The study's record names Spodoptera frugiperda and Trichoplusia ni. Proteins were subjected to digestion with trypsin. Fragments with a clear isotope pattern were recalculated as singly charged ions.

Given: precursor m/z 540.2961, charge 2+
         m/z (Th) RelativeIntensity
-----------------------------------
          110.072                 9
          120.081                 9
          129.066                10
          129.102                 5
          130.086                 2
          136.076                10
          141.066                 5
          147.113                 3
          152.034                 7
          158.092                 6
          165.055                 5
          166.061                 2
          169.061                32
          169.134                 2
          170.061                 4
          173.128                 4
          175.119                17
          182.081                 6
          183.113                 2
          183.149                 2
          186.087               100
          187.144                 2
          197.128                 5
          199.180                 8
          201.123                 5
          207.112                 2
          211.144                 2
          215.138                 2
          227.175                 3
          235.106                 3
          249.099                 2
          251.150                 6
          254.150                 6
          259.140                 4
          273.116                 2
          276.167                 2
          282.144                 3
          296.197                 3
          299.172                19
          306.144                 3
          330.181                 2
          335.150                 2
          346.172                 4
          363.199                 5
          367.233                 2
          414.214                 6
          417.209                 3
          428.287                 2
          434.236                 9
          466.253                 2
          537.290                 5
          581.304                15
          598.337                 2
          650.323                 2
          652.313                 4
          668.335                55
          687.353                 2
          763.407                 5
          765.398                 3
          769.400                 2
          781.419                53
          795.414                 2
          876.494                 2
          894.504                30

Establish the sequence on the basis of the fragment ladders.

With m/z 540.2961 and charge 2+, the precursor has a neutral mass of 1078.578 Da.

The y-ion series, read from the C-terminus, with a start of 19.018 (water plus a proton):
y1 175.119: +156.101 = R
y2 276.167: +101.048 = T
y3 363.199: +87.032 = S
y4 434.236: +71.037 = A
y5 581.304: +147.068 = F
y6 668.335: +87.031 = S
y7 781.419: +113.084 = L/I
y8 894.504: +113.085 = L/I
Gap between the last y ion and the whole peptide (MH+): 185.08 = a gap consistent with A + N, or G + Q

b series, read from the N-terminus, beginning at a proton (1.007):
b2 186.087: +185.080 = a gap consistent with A + N, or G + Q
b3 299.172: +113.085 = L/I

Putting the steps together: {185.080}LLSFASTR. This is not a full sequence. Leu and Ile weigh the same, so both are written L.

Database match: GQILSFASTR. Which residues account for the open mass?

- GQ: calculated 185.080, observed 185.080
The peptide's calculated mass is 1078.577 Da.

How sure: 0.99
Fragment assignments: 186.087: b2, 668.335: y6, 781.419: y7, 169.061: b2-NH3, 894.504: y8, 299.172: b3, 175.119: y1, 581.304: y5, 434.236: y4, 120.081: F immonium, 199.180: internal-IL-CO, 158.092: a2, 363.199: y3, 763.407: y7-H2O, 201.123: internal-LS, 346.172: y3-NH3, 173.128: internal-LS-CO, 259.140: y2-NH3, 227.175: internal-IL, 417.209: y4-NH3, 306.144: internal-SFA, 282.144: b3-NH3, 235.106: internal-SF, 876.494: y8-H2O, 276.167: y2, 650.323: y6-H2O, 183.113: internal-LS-H2O, 207.112: internal-SF-CO